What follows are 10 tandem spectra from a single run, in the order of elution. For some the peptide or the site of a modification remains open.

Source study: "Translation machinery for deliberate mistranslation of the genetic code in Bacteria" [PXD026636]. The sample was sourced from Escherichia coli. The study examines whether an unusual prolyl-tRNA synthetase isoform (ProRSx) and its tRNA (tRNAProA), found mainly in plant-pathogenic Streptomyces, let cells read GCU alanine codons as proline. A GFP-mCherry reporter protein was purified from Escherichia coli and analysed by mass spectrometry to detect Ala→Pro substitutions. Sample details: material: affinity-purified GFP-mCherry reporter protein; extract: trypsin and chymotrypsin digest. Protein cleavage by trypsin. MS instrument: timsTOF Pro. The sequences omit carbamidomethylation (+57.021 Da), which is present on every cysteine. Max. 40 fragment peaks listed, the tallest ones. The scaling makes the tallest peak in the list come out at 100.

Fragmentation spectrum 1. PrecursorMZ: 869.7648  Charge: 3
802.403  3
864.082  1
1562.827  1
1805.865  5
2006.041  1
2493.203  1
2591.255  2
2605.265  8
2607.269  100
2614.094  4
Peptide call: NN[+0.9840]GSEVQSLDPHKIEGVPESNISR [45%] / N[+0.9840]NGSEVQSLDPHKIEGVPESNISR [5%]
The peaks do not settle the modification site.
Observed mass: 2606.273 Da
Annotated peaks under the best match: [(802.40, "y7"), (864.08, "parent-NH3^3"), (1562.83, "y14"), (1805.87, "b17"), (2006.04, "y18"), (2493.20, "y23"), (2607.27, "parent")]

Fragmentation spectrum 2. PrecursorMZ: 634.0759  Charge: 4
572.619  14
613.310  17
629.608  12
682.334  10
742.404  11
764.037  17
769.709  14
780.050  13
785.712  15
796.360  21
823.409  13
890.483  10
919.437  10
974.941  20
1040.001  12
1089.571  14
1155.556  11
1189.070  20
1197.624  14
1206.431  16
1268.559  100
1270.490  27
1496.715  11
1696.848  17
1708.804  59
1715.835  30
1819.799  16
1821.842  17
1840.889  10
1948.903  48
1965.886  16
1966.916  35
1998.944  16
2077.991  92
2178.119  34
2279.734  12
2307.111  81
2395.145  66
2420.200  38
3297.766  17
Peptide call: not identified
Observed mass: 2532.274 Da

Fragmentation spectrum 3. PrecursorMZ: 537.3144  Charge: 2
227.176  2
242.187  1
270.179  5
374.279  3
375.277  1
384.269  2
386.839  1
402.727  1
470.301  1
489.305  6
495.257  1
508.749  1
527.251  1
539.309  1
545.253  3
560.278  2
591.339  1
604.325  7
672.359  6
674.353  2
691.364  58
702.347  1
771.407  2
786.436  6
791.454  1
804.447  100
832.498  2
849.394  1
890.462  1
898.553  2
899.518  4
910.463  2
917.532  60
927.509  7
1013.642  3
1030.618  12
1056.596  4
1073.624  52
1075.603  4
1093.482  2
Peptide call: [+43.0058]-IILSDDKVK [80%]
Observed mass: 1072.614 Da
Annotated peaks: [(227.18, "IL internal"), (242.19, "a2"), (270.18, "b2"), (374.28, "y3"), (402.73, "y7^2"), (470.30, "b4"), (489.31, "y4"), (604.33, "y5"), (691.36, "y6"), (786.44, "y7-H2O"), (804.45, "y7"), (899.52, "y8-H2O"), (917.53, "y8"), (927.51, "b8"), (1073.62, "parent")]

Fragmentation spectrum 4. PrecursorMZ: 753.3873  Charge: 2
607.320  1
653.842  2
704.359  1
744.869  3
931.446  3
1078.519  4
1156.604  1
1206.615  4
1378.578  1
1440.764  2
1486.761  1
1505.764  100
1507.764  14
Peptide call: AEVKFEGDT[+27.9949]LVNR [35%]
Observed mass: 1504.760 Da
Annotated peaks: [(704.36, "b6"), (744.87, "parent-NH3^2"), (931.45, "y8"), (1078.52, "y9"), (1206.62, "y10"), (1505.76, "parent")]

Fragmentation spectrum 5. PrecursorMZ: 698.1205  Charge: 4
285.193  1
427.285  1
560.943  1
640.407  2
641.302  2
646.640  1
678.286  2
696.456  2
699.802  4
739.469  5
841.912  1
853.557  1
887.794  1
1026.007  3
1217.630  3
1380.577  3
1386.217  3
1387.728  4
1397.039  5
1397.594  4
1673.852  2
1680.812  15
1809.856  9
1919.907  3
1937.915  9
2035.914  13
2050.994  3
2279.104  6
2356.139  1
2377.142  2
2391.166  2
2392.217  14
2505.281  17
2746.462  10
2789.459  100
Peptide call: [+43.0058]-LKILEVLQEPDNHHVSAEDLYKR [30%] / LK[+43.0058]ILEVLQEPDNHHVSAEDLYKR [10%]
The peaks do not settle the modification site.
Observed mass: 2788.453 Da
Annotated peaks under the best match: [(285.19, "b2"), (560.94, "y14^3"), (640.41, "b5"), (646.64, "y16^3"), (739.47, "b6"), (1026.01, "y17^2"), (1217.63, "y10"), (1680.81, "y14"), (1809.86, "y15"), (1919.91, "y16-H2O"), (1937.92, "y16"), (2050.99, "y17"), (2279.10, "y19"), (2392.22, "y20"), (2505.28, "y21"), (2789.46, "parent")]

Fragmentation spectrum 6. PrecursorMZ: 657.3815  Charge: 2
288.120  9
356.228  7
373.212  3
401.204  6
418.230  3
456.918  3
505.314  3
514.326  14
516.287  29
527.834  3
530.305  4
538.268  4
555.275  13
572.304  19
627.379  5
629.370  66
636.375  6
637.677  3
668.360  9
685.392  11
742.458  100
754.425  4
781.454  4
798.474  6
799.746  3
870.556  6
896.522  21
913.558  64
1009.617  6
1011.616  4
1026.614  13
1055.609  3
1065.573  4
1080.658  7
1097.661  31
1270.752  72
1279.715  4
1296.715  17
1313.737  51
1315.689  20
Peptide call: SEALK[+43.0058]ILNNIR [90%]
Theoretical neutral mass: 1312.7463 Da | Error: +1.6 ppm | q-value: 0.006 | Protein: DNA-binding protein H-NS (hns, P0ACG0) | Observed mass: 1312.748 Da | Order not shown by the fragments: S1-A3, N8-R11
Annotated peaks: [(288.12, "b3"), (356.23, "ALK[+43.0058] internal"), (401.20, "b4"), (505.31, "y8-NH3^2"), (516.29, "y4"), (555.28, "b5-NH3"), (572.30, "b5"), (629.37, "y5"), (668.36, "b6-NH3"), (685.39, "b6"), (742.46, "y6"), (781.45, "b7-NH3"), (798.47, "b7"), (896.52, "y7-NH3"), (913.56, "y7"), (1009.62, "y8-NH3"), (1080.66, "y9-NH3")]

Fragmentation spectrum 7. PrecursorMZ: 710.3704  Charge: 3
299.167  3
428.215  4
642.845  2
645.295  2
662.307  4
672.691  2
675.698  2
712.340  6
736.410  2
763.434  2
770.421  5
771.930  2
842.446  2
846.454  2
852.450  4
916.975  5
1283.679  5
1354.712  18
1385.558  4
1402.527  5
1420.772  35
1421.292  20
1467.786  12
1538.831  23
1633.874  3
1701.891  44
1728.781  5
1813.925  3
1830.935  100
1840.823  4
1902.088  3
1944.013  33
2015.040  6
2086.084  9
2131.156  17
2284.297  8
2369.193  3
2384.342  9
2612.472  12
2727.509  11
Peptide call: [+43.0058]-AAIEYAIANDRDSVTLVHK [30%]
Observed mass: 2128.089 Da
Annotated peaks: [(299.17, "b3"), (428.22, "b4"), (662.31, "b6"), (842.45, "y15-H2O^2"), (1283.68, "y11"), (1354.71, "y12"), (1467.79, "y13"), (1538.83, "y14"), (1701.89, "y15"), (1813.93, "y16-NH3"), (1830.94, "y16"), (1944.01, "y17"), (2015.04, "y18")]

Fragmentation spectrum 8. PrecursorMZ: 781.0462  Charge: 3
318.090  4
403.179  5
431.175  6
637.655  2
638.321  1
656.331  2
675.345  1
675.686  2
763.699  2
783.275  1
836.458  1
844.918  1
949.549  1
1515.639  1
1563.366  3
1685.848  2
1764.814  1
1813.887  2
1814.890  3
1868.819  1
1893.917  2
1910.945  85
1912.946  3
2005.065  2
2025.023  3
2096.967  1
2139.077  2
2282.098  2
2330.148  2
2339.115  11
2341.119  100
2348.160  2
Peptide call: SN[+0.9840]DIPGAFDAANSMLVQHPEVK [85%]
Theoretical neutral mass: 2340.1056 Da | Error: +4.8 ppm | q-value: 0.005 | Protein: L-arabinose-binding periplasmic protein (araF, P02924) | Observed mass: 2340.117 Da | Order not shown by the fragments: S1-N2, G6-A7, F8-M14, V16-K22
Annotated peaks: [(318.09, "b3"), (403.18, "a4"), (431.18, "b4"), (675.35, "y19^3"), (836.46, "y7"), (949.55, "y8"), (1685.85, "y15"), (1813.89, "y17"), (1814.89, "y17 13C"), (1893.92, "y18-NH3"), (1910.95, "y18"), (2139.08, "y20"), (2341.12, "parent")]

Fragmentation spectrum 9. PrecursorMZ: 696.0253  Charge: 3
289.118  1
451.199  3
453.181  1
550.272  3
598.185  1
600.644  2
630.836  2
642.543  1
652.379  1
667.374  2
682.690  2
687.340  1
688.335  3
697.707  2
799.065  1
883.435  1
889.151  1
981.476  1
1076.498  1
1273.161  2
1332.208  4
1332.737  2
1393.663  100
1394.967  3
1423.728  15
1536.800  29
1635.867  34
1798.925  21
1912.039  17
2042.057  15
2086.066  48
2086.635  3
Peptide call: [+43.0058]-MLYVIYAQDKADSLEKR [30%]
Observed mass: 2085.054 Da
Annotated peaks: [(451.20, "b3"), (550.27, "b4"), (630.84, "y11^2"), (883.44, "b15-H2O^2"), (1423.73, "y12"), (1536.80, "y13"), (1635.87, "y14"), (1798.93, "y15"), (1912.04, "y16"), (2086.07, "parent")]

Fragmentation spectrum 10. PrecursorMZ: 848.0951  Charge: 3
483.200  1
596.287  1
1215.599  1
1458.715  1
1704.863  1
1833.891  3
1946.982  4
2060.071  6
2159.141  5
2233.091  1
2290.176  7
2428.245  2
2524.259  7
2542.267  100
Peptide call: DHMVLLEVVTAAGITHGMDELYK [40%]
Observed mass: 2541.263 Da
Annotated peaks: [(483.20, "b4"), (596.29, "b5"), (1704.86, "y16"), (1833.89, "y17"), (1946.98, "y18"), (2060.07, "y19"), (2159.14, "y20"), (2233.09, "b21"), (2290.18, "y21"), (2542.27, "parent")]